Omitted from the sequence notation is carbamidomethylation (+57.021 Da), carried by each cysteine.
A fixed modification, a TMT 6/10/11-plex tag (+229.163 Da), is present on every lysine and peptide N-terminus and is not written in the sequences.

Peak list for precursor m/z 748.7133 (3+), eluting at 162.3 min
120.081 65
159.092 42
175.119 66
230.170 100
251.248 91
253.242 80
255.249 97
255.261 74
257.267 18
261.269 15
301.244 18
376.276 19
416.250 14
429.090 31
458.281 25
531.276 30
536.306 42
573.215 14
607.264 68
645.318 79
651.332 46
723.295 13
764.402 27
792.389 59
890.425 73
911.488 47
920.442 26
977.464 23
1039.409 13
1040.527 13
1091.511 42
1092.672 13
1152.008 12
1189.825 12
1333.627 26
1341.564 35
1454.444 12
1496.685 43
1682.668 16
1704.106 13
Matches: {"WDNFQGNLEFIDCK": "secure, 99%"}
PTMs: only the fixed ones; Theoretical neutral mass: 2243.1087 Da; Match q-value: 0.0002; Precursor neutral mass: 2243.118 Da; Order not shown by the fragments: F10-I11
Peak assignments:
  120.081 imm F
  159.092 imm W
  230.170 cleaved tag
  376.276 y1
  416.250 b1
  531.276 b2
  536.306 y2
  645.318 b3
  651.332 y3
  792.389 b4
  911.488 y5
  920.442 b5
  977.464 b6
  1040.527 y6
  1091.511 b7
  1333.627 b9

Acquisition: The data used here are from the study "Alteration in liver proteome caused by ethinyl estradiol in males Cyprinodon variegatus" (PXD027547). The analysed material came from Cyprinodon variegatus. Protease for the digest: trypsin. Source instrument: LTQ Orbitrap Elite.